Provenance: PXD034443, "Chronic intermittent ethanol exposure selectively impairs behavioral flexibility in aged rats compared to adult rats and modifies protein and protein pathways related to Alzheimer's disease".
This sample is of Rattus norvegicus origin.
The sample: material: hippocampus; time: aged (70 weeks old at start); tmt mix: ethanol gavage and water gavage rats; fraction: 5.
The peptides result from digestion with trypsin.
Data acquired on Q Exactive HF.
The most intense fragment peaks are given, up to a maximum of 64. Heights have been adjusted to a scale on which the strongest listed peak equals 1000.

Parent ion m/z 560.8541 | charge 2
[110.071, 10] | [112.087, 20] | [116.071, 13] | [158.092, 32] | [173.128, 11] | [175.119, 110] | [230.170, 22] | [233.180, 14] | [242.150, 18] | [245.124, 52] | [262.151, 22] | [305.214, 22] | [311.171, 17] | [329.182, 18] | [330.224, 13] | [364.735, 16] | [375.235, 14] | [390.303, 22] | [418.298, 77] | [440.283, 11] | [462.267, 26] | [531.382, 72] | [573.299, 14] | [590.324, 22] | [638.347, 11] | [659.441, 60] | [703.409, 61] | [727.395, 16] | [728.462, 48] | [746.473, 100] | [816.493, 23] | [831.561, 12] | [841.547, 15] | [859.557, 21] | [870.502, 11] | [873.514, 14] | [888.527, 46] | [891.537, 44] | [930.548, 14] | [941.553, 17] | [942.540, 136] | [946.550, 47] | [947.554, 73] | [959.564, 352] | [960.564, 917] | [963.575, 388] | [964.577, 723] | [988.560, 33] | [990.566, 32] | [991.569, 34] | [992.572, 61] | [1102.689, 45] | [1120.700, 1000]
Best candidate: (tmtpro)-LLQSISR
Estimated confidence: 70%
Could also be: (tmtpro)-LLQSLSR (30%)
Observed mass: 1119.694 Da
Ions assigned for the first candidate: R-NH3 immonium 112.087, y(1)-NH3 158.092, y(1) 175.119, y(2)-NH3 245.124, y(2) 262.151, tag ion 305.214, y(3) 375.235, a(1) 390.303, b(1) 418.298, y(4) 462.267, b(2) 531.382, y(5)-NH3 573.299, y(5) 590.324, b(3) 659.441, y(6) 703.409, b(4)-H2O 728.462, b(4) 746.473, a(5) 831.561, b(5)-H2O 841.547, b(5) 859.557, prec 1120.700